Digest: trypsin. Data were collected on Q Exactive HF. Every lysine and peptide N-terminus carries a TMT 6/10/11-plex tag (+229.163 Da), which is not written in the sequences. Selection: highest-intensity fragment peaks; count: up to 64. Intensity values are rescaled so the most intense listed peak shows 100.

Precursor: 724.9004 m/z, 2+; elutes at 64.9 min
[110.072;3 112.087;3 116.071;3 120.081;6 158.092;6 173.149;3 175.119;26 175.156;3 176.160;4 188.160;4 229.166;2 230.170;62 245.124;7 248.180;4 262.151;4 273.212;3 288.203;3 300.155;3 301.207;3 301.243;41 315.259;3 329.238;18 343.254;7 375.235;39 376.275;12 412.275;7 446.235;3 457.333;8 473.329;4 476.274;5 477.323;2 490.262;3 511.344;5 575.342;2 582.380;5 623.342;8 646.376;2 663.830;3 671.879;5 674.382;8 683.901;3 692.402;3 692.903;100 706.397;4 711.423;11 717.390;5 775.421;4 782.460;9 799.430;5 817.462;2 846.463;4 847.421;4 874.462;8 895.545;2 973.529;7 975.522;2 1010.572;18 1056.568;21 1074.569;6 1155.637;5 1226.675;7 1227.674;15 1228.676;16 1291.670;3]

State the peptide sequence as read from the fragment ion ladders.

In neutral form, the 2+ precursor at m/z 724.9004 has a mass of 1447.786 Da.

Reading the y ions from the C-terminus, with water plus a proton (19.018) as the start:
y1 175.119: +156.101 = R
y2 262.151: +87.032 = S
y3 375.235: +113.084 = L/I
y4 490.262: +115.027 = D
y6 674.382: +184.120 = perhaps A + L/I (order unknown)
y8 874.462: +200.080 = perhaps A + E, or C + P (order unknown)
y9 973.529: +99.067 = V
Step from the last y ion to MH+: 475.26 = perhaps M(+15.99) + V, after taking off the terminal +229.16 (order unknown)

Starting from a proton (1.007), the b series reads from the N-terminus:
b1 329.238: +328.231 = V with the terminal +229.16
b2 476.274: +147.036 = M(+15.99)
b3 575.342: +99.068 = V
b4 646.376: +71.034 = A
b5 775.421: +129.045 = E
b6 846.463: +71.042 = A
b8 1074.569: +228.106 = perhaps D + L/I, or E + V, or M + P (order unknown)
Beyond the last b ion, up to the whole peptide (MH+, less water): 356.21 = a gap, not read here

Between the cleavages of b 846.463 and y 490.262, by the precursor mass: 113.08 = L/I

Assigned peptide VM[+15.9949]VAEALDISR, theoretical mass 1447.791 Da. The masses do not tell L from I, so that choice is not read from the ladders.

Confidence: high, 99%
Interpreted peaks: 692.903 p-CH4SO++; 230.170 whole tag; 301.243 a1; 375.235 y3; 175.119 y1; 1056.568 b8-H2O; 1010.572 b8-CH4SO; 329.238 b1; 711.423 b5-CH4SO; 782.460 b6-CH4SO; 874.462 y8; 674.382 y6; 973.529 y9; 412.275 b2-CH4SO; 245.124 y2-NH3; 1074.569 b8; 158.092 y1-NH3; 511.344 b3-CH4SO; 476.274 b2; 582.380 b4-CH4SO; 846.463 b6; 262.151 y2; 775.421 b5; 490.262 y4; 112.087 imm. R-NH3; 300.155 VAE internal; 895.545 b7-CH4SO; 575.342 b3; 646.376 b4